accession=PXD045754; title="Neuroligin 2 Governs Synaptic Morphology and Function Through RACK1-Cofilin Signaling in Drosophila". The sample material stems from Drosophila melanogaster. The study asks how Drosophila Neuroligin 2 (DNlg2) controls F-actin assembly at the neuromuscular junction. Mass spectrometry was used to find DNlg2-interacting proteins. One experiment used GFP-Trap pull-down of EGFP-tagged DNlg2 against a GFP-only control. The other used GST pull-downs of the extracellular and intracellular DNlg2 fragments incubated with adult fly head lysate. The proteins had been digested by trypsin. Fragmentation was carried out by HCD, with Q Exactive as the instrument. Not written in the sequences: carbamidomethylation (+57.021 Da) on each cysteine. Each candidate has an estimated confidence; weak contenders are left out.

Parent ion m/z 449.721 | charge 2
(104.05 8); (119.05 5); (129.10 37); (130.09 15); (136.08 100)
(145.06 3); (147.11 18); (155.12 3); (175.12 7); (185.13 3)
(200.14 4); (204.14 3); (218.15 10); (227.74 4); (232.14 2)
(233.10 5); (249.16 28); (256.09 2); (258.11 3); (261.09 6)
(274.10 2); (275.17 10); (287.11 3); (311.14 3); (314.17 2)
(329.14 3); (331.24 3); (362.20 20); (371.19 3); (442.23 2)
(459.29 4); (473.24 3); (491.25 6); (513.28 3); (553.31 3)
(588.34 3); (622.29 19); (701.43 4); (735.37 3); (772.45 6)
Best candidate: YIMESGAK
Estimated confidence: 99%
Runners-up: none in contention
Theoretical neutral mass: 897.4266 Da
Intensity explained: 81%
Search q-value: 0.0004
Stretches of unproven order: none
Marked peaks:
(104.05 8) <imm(M)>; (119.05 5) <unassigned>; (129.10 37) <y1-H2O>; (130.09 15) <y1-NH3>; (136.08 100) <imm(Y)>
(145.06 3) <internal SG>; (147.11 18) <y1>; (155.12 3) <unassigned>; (175.12 7) <unassigned>; (185.13 3) <unassigned>
(200.14 4) <y2-H2O>; (204.14 3) <unassigned>; (218.15 10) <y2>; (227.74 4) <unassigned>; (232.14 2) <unassigned>
(233.10 5) <internal ME-CO>; (249.16 28) <a2>; (256.09 2) <internal ESG-H2O>; (258.11 3) <unassigned>; (261.09 6) <internal ME>
(274.10 2) <internal ESG>; (275.17 10) <y3>; (287.11 3) <unassigned>; (311.14 3) <unassigned>; (314.17 2) <unassigned>
(329.14 3) <unassigned>; (331.24 3) <unassigned>; (362.20 20) <y4>; (371.19 3) <unassigned>; (442.23 2) <unassigned>
(459.29 4) <unassigned>; (473.24 3) <y5-H2O>; (491.25 6) <y5>; (513.28 3) <unassigned>; (553.31 3) <unassigned>
(588.34 3) <unassigned>; (622.29 19) <y6>; (701.43 4) <unassigned>; (735.37 3) <y7>; (772.45 6) <unassigned>